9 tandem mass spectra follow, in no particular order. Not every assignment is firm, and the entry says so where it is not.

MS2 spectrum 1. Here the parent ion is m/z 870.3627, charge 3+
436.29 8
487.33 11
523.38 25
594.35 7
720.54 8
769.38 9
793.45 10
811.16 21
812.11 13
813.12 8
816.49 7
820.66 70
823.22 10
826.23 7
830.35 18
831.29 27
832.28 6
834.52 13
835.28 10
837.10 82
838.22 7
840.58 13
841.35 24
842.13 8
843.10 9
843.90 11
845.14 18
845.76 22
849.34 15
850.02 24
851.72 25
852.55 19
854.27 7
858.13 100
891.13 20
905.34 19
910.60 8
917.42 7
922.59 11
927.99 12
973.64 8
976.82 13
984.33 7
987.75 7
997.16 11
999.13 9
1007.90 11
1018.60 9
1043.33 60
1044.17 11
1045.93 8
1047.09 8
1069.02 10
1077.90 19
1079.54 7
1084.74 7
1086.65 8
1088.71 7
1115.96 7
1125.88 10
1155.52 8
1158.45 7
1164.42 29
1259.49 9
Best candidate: C[Carbamidomethyl]SS[Phospho]PESAEPGYINTLEQAASTC[Carbamidomethyl]R picked at isotope +1 [tentative, 55%]; C[Carbamidomethyl]SSPES[Phospho]AEPGYINTLEQAASTC[Carbamidomethyl]R picked at isotope +1 [speculative, 15%]; C[Carbamidomethyl]S[Phospho]SPESAEPGYINTLEQAASTC[Carbamidomethyl]R picked at isotope +1 [speculative, 15%]; other [speculative, 15%]
The fragments leave the site open.
Matched peaks (best match): y3 at 436.29; y4 at 523.38; y5 at 594.35; y7 at 793.45; b8-H3PO4 at 830.35; precursor-H3PO4 3+ at 837.10; y15 2+ at 841.35; b15 2+ at 843.90; y16 2+ or y8-NH3 at 905.34; y8 at 922.59; b18-H2O 2+ at 999.13; b18 2+ at 1007.90; b19 2+ at 1043.33

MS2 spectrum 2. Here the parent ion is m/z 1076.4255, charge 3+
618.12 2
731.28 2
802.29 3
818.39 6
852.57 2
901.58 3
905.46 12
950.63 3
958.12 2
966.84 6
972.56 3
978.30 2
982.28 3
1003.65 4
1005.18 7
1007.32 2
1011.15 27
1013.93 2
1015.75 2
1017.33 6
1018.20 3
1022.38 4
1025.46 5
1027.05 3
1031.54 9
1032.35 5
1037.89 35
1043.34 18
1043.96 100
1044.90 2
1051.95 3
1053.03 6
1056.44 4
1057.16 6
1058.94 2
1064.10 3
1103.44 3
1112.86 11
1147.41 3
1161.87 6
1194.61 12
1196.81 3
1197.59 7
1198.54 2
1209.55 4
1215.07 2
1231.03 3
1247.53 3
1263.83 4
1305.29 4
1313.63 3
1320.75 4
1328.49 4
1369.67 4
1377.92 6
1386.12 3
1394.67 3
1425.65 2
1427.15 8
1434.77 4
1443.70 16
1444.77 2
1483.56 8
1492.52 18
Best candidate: LEETEVRS[Phospho]VAS[Phospho]NQS[Phospho]EMEYSSLQDMPK [good, 85%]; other [speculative, 15%]
Modifications: phosphorylation on S8, phosphorylation on S11 and phosphorylation on S14
Theoretical neutral mass: 3226.2526 Da
Residues the ladder does not order: L1-E5, V6-V9, S11-E15, E17-Y18, L21-D23, M24-K26
Matched peaks: y6 at 731.28; y7 at 818.39; b15-H3PO4 2+ at 901.58; y8 at 905.46; b16-H3PO4 2+ at 966.84; b9-H3PO4 at 1025.46; b17-H3PO4 2+ at 1031.54; precursor-H3PO4 3+ at 1043.96; y17 2+ at 1053.03; b18-H3PO4 2+ at 1112.86; b10 at 1194.61; y10 at 1197.59; y10 M+1 at 1198.54; y20-H3PO4 2+ at 1215.07; y21 2+ at 1313.63; b22-H3PO4 2+ at 1320.75; y11 at 1328.49; b23 2+ at 1427.15; b24-H3PO4 2+ at 1443.70; b24 2+ or b25-H3PO4 2+ at 1492.52

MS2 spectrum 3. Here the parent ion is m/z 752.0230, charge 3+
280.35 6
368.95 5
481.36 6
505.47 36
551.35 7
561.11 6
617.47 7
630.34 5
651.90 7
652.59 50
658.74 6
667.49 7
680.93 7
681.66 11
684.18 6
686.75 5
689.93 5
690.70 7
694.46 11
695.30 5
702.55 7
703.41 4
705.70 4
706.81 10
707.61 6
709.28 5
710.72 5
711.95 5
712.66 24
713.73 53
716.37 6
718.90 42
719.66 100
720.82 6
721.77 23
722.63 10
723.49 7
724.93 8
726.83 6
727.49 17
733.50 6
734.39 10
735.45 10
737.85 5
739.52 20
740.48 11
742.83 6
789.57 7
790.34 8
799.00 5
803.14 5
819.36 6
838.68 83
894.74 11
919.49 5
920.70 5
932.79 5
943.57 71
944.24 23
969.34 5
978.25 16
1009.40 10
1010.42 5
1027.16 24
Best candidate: C[Carbamidomethyl]T[Phospho]PSVISFGSKNRT[Phospho]IGVAAK picked at isotope +1 [speculative, 15%]; C[Carbamidomethyl]T[Phospho]PS[Phospho]VISFGSKNRTIGVAAK picked at isotope +1 [speculative, 5%]; C[Carbamidomethyl]TPS[Phospho]VISFGSKNRT[Phospho]IGVAAK picked at isotope +1 [speculative, 5%]; C[Carbamidomethyl]T[Phospho]PSVISFGS[Phospho]KNRTIGVAAK picked at isotope +1 [speculative, 5%]; other [fair, 70%]
The fragments leave the site open.
Matched peaks (best match): y9 2+ or b13 3+ at 505.47; precursor-H3PO4 3+ at 718.90; b7-H3PO4 at 727.49; y7 at 739.52; y7 M+1 at 740.48; y9 at 1009.40; y9 M+1 at 1010.42

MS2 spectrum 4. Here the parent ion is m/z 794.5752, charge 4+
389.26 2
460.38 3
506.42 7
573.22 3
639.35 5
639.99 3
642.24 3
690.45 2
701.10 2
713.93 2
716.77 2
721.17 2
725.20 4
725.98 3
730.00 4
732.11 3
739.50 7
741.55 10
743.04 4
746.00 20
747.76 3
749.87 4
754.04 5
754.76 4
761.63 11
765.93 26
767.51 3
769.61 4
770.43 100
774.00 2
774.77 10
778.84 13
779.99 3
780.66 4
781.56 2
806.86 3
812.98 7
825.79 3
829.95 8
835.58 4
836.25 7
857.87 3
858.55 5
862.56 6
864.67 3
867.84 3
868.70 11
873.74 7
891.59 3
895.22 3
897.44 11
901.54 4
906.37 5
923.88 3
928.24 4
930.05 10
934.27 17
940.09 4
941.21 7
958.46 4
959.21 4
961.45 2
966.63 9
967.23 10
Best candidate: M[Oxidation]LQAIS[Phospho]PKQS[Phospho]PSSS[Phospho]PTHERS[Phospho]PSPSFR [speculative, 20%]; M[Oxidation]LQAIS[Phospho]PKQSPSSS[Phospho]PTHERS[Phospho]PS[Phospho]PSFR [speculative, 10%]; M[Oxidation]LQAIS[Phospho]PKQS[Phospho]PSSS[Phospho]PTHERSPS[Phospho]PSFR [speculative, 10%]; M[Oxidation]LQAIS[Phospho]PKQS[Phospho]PSSSPTHERS[Phospho]PS[Phospho]PSFR [speculative, 10%]; other [tentative, 50%]
The fragments leave the site open.
Matched peaks (best match): b3 at 389.26; y4 at 506.42; b5 at 573.22; precursor-H3PO4 4+ at 770.43; y21 3+ at 868.70; y23 3+ at 930.05

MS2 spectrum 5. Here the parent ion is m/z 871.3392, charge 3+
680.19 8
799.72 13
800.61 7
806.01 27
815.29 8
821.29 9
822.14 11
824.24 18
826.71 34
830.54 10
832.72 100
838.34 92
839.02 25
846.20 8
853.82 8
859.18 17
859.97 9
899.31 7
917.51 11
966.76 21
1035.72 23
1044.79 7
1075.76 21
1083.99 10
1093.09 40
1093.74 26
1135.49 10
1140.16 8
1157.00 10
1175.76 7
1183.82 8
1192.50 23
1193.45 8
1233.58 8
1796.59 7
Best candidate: NLAKPGVTS[Phospho]TS[Phospho]DSEDEDDQEGEK picked at isotope +1 [speculative, 15%]; NLAKPGVTS[Phospho]TSDS[Phospho]EDEDDQEGEK picked at isotope +1 [speculative, 15%]; NLAKPGVTSTS[Phospho]DS[Phospho]EDEDDQEGEK picked at isotope +1 [speculative, 15%]; NLAKPGVT[Phospho]S[Phospho]TSDSEDEDDQEGEK picked at isotope +1 [speculative, 10%]; other [tentative, 45%]
The fragments leave the site open.
Matched peaks (best match): b7 at 680.19; y14 2+ at 832.72; precursor-H3PO4 3+ at 838.34; y16-H3PO4 2+ at 917.51; y16 2+ or y17-H3PO4 2+ at 966.76; y18 2+ at 1044.79; b19 2+ at 1075.76; y19-H2O 2+ at 1083.99; y19 2+ at 1093.09; b20 2+ at 1140.16; y20 2+ at 1157.00; y21 2+ at 1192.50

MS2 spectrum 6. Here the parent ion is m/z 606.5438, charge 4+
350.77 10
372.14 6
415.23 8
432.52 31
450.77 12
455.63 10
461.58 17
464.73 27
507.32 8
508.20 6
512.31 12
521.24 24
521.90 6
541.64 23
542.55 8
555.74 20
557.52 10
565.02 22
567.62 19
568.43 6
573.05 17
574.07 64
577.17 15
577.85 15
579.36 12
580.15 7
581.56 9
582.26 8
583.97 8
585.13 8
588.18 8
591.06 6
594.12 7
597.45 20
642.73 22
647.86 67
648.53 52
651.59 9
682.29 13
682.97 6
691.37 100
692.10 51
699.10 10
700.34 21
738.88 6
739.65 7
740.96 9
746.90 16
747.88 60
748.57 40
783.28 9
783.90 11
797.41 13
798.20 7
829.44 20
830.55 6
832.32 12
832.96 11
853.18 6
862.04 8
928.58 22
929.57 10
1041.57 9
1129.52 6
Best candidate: ILAQITGTEHLTESENDNT[Phospho]KK picked at isotope +1 [speculative, 15%]; ILAQITGTEHLTES[Phospho]ENDNTKK picked at isotope +1 [speculative, 10%]; other [fair, 75%]
The fragments leave the site open.
Matched peaks (best match): b14-H2O 2+ at 738.88; b14 2+ at 747.88; y12 2+ at 748.57; y7 at 928.58; y7 M+1 at 929.57; b20-H2O 2+ at 1129.52

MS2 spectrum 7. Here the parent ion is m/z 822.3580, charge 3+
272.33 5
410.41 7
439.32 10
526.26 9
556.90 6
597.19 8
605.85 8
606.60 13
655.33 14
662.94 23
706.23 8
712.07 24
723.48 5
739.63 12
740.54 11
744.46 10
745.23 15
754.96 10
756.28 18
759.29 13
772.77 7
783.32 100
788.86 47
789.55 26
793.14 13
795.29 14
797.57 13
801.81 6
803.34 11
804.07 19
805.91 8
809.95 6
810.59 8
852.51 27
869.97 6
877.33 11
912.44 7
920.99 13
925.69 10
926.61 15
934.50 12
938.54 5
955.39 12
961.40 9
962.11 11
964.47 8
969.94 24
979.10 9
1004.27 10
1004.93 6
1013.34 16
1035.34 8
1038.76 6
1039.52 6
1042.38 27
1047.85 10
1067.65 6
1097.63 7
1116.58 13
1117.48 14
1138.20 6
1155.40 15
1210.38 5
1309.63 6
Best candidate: MAS[Phospho]VY[Phospho]LEEGNLENAFVLYNK picked at isotope +1 [tentative, 55%]; other [tentative, 45%]
Matched peaks: y10 2+ at 605.85; y11 2+ at 662.94; b5 at 712.07; y13 2+ at 756.28; y6 at 783.32; precursor-H3PO4 3+ at 789.55; b13 2+ at 805.91; y15 2+ at 877.33; b16-H2O 2+ at 955.39; b16 2+ at 964.47; b9-H3PO4 at 1042.38; y17 2+ at 1047.85; y9 at 1097.63

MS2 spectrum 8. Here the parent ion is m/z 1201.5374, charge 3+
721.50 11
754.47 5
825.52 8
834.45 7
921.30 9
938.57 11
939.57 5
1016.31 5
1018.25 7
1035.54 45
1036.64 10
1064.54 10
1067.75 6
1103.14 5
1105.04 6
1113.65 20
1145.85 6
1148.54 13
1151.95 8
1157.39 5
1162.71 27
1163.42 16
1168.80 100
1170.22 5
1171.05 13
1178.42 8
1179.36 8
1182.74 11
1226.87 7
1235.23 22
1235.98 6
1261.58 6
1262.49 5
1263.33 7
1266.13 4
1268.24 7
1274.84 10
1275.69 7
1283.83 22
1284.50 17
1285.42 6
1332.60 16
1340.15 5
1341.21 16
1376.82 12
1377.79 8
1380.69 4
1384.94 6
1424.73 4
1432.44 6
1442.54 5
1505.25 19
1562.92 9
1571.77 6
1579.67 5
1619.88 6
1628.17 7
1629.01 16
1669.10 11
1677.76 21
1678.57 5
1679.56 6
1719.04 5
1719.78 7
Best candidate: RIGDLQAAIEDEMES[Phospho]DENEDLINSLQDMVTK picked at isotope +1 [firm, 99%]
Modifications: phosphorylation on S15
Theoretical neutral mass: 3600.5849 Da
Residues the ladder does not order: R1-A7, E12-M13, S15-E17, N18-E19, T30-K31
Matched peaks: y6 at 721.50; b7 at 754.47; b8 at 825.52; y7 at 834.45; y8 at 921.30; b9 at 938.57; b9 M+1 at 939.57; y9 at 1035.54; y9 M+1 at 1036.64; b19-H3PO4 2+ at 1064.54; b10 at 1067.75; b19 2+ at 1113.65; y10 at 1148.54; precursor-H3PO4 3+ at 1168.80; b20 2+ at 1171.05; b21-H3PO4 2+ at 1178.42; b11 at 1182.74; b22-H3PO4 2+ at 1235.23; y11 at 1261.58; y11 M+1 at 1262.49; y21 2+ at 1268.24; b22 2+ at 1284.50; y23-H3PO4 2+ at 1340.15; b23 2+ at 1341.21; y12 at 1376.82; y12 M+1 at 1377.79; b13 at 1442.54; b26 2+ at 1505.25; b27 2+ at 1562.92; b14 at 1571.77; y14 at 1619.88; b28 2+ at 1628.17; b29 2+ at 1677.76

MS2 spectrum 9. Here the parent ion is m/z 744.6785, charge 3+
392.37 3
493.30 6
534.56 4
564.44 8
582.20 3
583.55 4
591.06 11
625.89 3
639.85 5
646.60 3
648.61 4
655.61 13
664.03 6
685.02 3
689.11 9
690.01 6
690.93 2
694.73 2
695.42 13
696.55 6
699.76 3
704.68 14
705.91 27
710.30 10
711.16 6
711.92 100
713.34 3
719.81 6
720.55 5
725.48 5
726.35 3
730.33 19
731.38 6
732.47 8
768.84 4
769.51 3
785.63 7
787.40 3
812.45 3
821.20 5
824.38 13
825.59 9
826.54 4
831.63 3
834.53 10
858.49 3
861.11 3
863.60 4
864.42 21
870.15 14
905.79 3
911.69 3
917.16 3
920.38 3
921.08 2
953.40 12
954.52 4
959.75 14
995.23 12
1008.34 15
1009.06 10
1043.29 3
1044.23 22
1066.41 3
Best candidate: VTTAC[Carbamidomethyl]QHRNT[Phospho]GTAGLRLS[Phospho]K picked at isotope +1 [speculative, 10%]; VT[Phospho]TAC[Carbamidomethyl]QHRNTGTAGLRLS[Phospho]K picked at isotope +1 [speculative, 10%]; VTT[Phospho]AC[Carbamidomethyl]QHRNTGTAGLRLS[Phospho]K picked at isotope +1 [speculative, 5%]; VTTAC[Carbamidomethyl]QHRNTGT[Phospho]AGLRLS[Phospho]K picked at isotope +1 [speculative, 5%]; other [fair, 70%]
The fragments leave the site open.
Matched peaks (best match): b12-H3PO4 2+ or y6-H3PO4 at 655.61; b12-H2O 2+ at 695.42; b12 2+ at 704.68; precursor-H3PO4 3+ at 711.92; y7 at 824.38; b17 2+ at 959.75

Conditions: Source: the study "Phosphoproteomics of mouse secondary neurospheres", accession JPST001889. The biological material was derived from Mus musculus. The digesting enzyme was trypsin. Spectra from LTQ Orbitrap. Expect fragment mass errors of up to 0.5 m/z.